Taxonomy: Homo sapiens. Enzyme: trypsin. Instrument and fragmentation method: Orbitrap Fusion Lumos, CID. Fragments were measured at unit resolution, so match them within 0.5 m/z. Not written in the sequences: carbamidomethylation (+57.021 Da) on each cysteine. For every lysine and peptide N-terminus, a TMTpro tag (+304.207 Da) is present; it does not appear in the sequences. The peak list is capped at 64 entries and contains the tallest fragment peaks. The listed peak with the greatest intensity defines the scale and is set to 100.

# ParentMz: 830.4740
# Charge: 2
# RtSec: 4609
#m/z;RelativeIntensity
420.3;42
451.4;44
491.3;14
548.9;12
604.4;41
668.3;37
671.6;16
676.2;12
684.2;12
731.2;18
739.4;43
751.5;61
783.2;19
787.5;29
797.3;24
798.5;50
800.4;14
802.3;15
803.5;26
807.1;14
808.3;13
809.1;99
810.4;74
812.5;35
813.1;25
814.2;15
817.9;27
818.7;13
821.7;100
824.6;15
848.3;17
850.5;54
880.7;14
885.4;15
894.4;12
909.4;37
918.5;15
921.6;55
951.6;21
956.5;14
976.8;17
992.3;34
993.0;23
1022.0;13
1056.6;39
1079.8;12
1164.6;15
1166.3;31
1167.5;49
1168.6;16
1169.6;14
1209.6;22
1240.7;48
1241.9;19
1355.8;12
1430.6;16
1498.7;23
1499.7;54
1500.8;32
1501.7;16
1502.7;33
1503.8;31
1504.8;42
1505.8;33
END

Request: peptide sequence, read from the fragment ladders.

The precursor, m/z 830.4740 with charge state 2+, has neutral mass 1658.933 Da.

y ions, from the C-terminus, starting at water plus a proton (19.018):
y1 451.4: +432.4 = K(+304.21)
y3 668.3: +216.9 = a gap (could be C(+57.02) + G, in either order)
y4 739.4: +71.1 = A
y5 810.4: +71.0 = A
y6 909.4: +99.0 = V
y7 1056.6: +147.2 = F
y9 1240.7: +184.1 = a gap (could be A + L/I, or P + S, in either order)
Intact peptide (MH+) less the final y ion: 419.2 = D with the terminal +304.21

Take a proton (1.007) as the start and read the b series from the N-terminus:
b1 420.3: +419.3 = D with the terminal +304.21
b2 491.3: +71.0 = A
b3 604.4: +113.1 = L/I
b4 751.5: +147.1 = F
b5 850.5: +99.0 = V
b6 921.6: +71.1 = A
b? 1209.6: +288.0 = a gap (could be C(+57.02) + Q, in either order)
Delta mass, final b ion to full peptide (MH+ minus water): 432.3 = K(+304.21)

Reading, N- to C-terminus: DALFVAA[216.9]K (unresolved stretches are given as masses). L is written for L/I.

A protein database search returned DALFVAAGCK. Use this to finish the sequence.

216.9 Da is GC[+57.0215], whose residues add up to 217.052.
Whole peptide: calculated 1658.931 Da, measured 1658.933.

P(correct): 99%
Ion assignments:
420.3,b(1)
451.4,y(1)
491.3,b(2)
604.4,b(3)
668.3,y(3)
739.4,y(4)
751.5,b(4)
810.4,y(5)
821.7,precursor-18^2
850.5,b(5)
909.4,y(6)
921.6,b(6)
1056.6,y(7)
1209.6,b(9)
1240.7,y(9)
1241.9,y(9) M+1